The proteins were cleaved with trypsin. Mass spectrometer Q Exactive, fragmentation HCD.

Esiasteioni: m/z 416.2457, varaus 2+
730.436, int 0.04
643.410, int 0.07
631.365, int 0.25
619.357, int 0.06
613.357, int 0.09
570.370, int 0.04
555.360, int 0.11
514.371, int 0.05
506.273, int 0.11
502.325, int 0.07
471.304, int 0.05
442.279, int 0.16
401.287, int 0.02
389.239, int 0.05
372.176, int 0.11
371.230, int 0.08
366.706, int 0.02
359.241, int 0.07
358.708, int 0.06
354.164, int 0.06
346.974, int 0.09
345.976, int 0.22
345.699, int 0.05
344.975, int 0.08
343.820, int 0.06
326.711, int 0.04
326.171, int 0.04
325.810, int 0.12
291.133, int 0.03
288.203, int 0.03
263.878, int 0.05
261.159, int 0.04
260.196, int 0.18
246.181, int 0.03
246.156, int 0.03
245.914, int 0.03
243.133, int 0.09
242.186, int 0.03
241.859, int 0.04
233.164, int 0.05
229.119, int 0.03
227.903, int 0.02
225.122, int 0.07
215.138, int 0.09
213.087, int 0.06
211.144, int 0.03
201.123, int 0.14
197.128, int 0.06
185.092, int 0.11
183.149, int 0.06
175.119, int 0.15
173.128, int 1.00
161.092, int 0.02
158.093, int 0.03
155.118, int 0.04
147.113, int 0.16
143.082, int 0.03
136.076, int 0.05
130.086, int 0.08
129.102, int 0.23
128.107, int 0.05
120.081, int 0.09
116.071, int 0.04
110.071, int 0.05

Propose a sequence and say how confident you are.
* TVEIELK (confidence 0.99)

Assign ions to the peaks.
147.113 → y1+
260.196 → y2+
389.239 → y3+
502.325 → y4+
631.365 → y5+
730.436 → y6+
201.123 → b2+
129.102 → y1-H2O+
130.086 → y1-NH3+
242.186 → y2-H2O+
371.230 → y3-H2O+
613.357 → y5-H2O+
173.128 → a2+
354.164 → int(EIE-H2O)
372.176 → int(EIE)

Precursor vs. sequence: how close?
A theoretical m/z of 416.2447 puts the error at +2.3 ppm.

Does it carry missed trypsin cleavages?
None were missed.

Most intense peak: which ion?
m/z 173.128 represents a2+, namely the first 2 residues (TV), charge 1+, minus CO.